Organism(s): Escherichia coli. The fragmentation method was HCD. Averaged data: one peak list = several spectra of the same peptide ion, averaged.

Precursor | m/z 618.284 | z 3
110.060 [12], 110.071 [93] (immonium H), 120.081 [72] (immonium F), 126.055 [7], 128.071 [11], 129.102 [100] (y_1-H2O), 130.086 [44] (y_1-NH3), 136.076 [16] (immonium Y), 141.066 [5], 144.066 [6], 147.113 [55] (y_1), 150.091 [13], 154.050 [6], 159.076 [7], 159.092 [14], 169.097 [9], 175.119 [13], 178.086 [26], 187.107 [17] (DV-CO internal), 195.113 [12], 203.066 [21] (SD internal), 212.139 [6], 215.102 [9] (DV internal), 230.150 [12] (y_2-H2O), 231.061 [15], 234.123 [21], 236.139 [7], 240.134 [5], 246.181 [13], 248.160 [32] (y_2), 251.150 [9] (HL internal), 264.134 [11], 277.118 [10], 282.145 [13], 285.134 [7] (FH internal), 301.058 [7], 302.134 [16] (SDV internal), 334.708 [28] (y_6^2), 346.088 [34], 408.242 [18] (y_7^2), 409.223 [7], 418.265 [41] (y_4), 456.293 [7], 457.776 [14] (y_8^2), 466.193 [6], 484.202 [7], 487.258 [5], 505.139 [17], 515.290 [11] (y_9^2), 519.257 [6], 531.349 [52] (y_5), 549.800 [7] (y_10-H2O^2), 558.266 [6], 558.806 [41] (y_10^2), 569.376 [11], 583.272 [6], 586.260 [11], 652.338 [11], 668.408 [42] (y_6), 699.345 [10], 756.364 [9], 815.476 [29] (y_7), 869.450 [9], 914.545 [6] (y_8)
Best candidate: MY[Phospho]M[Oxidation]SKSDVFHLGLTK
Posterior probability: 0.30
Other candidates: M[Oxidation]YMSKS[Phospho]DVFHLGLTK 0.25; M[Oxidation]Y[Phospho]MSKSDVFHLGLTK 0.25; M[Oxidation]YMS[Phospho]KSDVFHLGLTK 0.20